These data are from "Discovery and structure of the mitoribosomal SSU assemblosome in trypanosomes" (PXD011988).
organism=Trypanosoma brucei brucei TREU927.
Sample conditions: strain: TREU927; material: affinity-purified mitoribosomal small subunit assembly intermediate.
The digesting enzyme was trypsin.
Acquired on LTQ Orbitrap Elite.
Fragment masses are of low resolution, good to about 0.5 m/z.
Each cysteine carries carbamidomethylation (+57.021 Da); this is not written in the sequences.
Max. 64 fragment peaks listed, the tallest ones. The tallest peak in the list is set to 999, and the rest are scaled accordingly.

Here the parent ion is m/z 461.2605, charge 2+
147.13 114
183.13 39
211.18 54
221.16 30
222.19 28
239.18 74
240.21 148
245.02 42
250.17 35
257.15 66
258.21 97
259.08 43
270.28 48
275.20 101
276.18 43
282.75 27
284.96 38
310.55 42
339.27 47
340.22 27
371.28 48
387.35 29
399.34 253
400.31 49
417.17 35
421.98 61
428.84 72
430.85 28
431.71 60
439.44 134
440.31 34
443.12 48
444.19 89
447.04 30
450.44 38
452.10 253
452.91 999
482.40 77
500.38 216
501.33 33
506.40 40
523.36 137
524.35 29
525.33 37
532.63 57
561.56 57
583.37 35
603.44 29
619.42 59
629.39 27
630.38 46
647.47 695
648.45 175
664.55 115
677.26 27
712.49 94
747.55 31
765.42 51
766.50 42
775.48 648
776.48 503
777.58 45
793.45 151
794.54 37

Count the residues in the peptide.
The peptide is 7 residues long.

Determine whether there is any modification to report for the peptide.
No, none to report.

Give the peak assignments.
- 147.13: y1
- 275.20: y2
- 523.36: y4
- 765.42: y6
- 270.28: b2
- 399.34: b3
- 500.38: b4
- 647.47: b5
- 775.48: b6
- 258.21: y2-NH3
- 482.40: b4-H2O
- 629.39: b5-H2O
- 630.38: b5-NH3
- 371.28: a3
- 619.42: a5
- 452.10: parent-H2O^2+
- 400.31: b3 13C
- 501.33: b4 13C
- 524.35: y4 13C
- 648.45: b5 13C

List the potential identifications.
* RLETFQK [firm]

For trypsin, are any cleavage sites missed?
1 (after R1).

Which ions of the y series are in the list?
y1, y2, y4 and y6.

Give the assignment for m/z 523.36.
The ion y4 gives the peak at m/z 523.36; it corresponds to the last 4 residues (TFQK), charge 1+.